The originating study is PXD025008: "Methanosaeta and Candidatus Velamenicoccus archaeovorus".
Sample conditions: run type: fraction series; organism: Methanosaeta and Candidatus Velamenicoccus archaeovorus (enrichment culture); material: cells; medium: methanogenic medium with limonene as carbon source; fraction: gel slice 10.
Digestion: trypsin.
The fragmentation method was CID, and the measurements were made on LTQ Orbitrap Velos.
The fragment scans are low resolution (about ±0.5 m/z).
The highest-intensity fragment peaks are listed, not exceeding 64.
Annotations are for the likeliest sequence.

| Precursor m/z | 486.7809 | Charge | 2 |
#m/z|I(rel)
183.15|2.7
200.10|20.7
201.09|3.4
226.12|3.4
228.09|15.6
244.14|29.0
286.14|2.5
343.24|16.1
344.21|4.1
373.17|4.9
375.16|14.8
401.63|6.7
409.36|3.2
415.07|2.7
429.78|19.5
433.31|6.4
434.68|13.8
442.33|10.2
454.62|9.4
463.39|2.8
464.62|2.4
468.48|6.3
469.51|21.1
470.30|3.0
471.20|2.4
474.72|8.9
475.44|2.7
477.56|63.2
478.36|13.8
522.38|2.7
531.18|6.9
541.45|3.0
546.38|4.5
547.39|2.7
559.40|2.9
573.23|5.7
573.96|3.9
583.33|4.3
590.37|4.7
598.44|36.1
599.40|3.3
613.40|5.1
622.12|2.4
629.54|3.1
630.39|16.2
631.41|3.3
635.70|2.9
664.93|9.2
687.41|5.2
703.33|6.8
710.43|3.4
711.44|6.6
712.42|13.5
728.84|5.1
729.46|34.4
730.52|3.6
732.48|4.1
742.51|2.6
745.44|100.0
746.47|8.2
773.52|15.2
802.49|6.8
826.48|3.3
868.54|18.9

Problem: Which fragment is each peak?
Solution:
- a2, 200.10
- y2-H2O, 226.12
- b2, 228.09
- y2, 244.14
- y3, 343.24
- b3, 375.16
- y8++, 429.78
- y4, 442.33
- prec-H2O++, 477.56
- b5, 531.18
- y5, 541.45
- y6, 598.44
- y6 iso1, 599.40
- b6-NH3, 613.40
- b6, 630.39
- b6 iso1, 631.41
- b7-H2O, 711.44
- b7-NH3, 712.42
- b7, 729.46
- b7 iso1, 730.52
- y7, 745.44
- y7 iso1, 746.47
- b8, 826.48

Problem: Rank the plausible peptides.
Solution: NIM(+15.99)GVVVPK
Confidence in the match: firm, 99%